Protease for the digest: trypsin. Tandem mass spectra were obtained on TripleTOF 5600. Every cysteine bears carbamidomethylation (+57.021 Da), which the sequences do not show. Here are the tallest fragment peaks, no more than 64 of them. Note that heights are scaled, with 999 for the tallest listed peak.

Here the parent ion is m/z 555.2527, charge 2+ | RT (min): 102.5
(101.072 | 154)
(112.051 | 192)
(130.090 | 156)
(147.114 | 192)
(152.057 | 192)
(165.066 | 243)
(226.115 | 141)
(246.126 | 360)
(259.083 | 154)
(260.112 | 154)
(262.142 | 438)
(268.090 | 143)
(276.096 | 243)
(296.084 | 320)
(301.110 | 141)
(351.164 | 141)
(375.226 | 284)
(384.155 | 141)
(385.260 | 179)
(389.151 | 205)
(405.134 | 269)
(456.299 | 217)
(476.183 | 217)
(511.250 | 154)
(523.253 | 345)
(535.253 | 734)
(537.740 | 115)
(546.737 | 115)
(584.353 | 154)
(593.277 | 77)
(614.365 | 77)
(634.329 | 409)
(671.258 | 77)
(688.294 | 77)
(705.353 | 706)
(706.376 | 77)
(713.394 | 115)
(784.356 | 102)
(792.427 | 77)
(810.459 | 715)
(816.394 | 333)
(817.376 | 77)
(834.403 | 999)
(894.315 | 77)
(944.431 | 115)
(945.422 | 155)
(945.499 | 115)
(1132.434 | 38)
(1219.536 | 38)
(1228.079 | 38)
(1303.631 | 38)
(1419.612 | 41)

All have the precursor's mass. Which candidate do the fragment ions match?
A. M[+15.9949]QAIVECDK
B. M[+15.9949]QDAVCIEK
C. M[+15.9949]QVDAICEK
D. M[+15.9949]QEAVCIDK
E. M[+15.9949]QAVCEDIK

M[+15.9949]QEAVCIDK, candidate D. b and y ions matched to peaks: 4 for A, 3 for B, 3 for C, 9 for D and 4 for E.

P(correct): 0.99
Peak assignments: Q immonium = 101.072 | y1+ = 147.114 | y2+ = 262.142 | b2+ = 276.096 | y3+ = 375.226 | internal CID = 389.151 | b4+ = 476.183 | b5-CH4SO+ = 511.250 | p-CH4SO++ = 523.253 | y4+ = 535.253 | p-NH3++ = 546.737 | y5+ = 634.329 | y6+ = 705.353 | y7-H2O+ = 816.394 | y7-NH3+ = 817.376 | y7+ = 834.403 | y8-NH3+ = 945.422